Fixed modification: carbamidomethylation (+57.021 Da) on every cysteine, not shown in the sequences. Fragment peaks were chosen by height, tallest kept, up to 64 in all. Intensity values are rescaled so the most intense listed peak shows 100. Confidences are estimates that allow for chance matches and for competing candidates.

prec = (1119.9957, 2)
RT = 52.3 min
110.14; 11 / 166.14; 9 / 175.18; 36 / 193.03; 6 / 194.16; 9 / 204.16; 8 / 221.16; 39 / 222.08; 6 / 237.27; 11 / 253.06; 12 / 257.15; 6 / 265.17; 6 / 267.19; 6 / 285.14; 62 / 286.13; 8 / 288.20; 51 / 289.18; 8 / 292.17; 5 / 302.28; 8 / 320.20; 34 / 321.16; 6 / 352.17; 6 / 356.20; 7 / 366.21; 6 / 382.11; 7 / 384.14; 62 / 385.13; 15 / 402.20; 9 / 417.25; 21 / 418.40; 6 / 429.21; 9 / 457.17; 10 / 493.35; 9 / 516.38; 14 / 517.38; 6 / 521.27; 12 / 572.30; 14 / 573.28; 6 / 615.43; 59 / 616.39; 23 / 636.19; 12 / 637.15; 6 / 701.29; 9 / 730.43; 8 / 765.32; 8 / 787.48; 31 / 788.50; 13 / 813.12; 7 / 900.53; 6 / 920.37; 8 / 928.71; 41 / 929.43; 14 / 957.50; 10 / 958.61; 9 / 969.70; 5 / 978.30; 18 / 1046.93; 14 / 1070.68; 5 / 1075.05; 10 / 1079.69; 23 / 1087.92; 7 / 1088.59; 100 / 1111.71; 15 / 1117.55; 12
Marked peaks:
| m/z | ion |
|---|---|
| 110.14 | imm. H |
| 175.18 | y1 |
| 257.15 | a2 |
| 267.19 | b2-18 |
| 285.14 | b2 |
| 288.20 | y2 |
| 356.20 | a3 |
| 366.21 | b3-18 |
| 384.14 | b3 |
| 385.13 | b3 M+1 |
| 417.25 | y3 |
| 418.40 | y3 M+1 |
| 493.35 | a4 |
| 516.38 | y4 |
| 517.38 | y4 M+1 |
| 521.27 | b4 |
| 615.43 | y5 |
| 616.39 | y5 M+1 |
| 636.19 | b5 |
| 637.15 | b5 M+1 |
| 730.43 | y6 |
| 765.32 | b6 |
| 787.48 | y7 |
| 788.50 | y7 M+1 |
| 900.53 | y8 |
| 928.71 | y16^2 |
| 957.50 | y9 |
| 978.30 | y17^2 |
| 1117.55 | y10 |
Candidate: M[Oxidation]HVHDENNECGIGDVVEIR
Chance of being right: 0.99
Lower-ranked matches: none in contention
Mods: oxidation on M1
Calculated mass: 2237.9794 Da
Precursor mass error: -1.1 ppm
Matched intensity: 55%
Backbone bonds with an ion: 15 of 18
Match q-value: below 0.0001
Observed mass: 2237.977 Da

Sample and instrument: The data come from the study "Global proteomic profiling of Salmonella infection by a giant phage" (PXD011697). This one is from Salmonella phage SPN3US. Sample conditions: material: cells; medium: M9CA medium with glucose. The protein sample was treated with trypsin for digestion. Measurements were performed with Orbitrap Fusion Lumos as the instrument. MS2 resolution: low (0.5 m/z tolerance).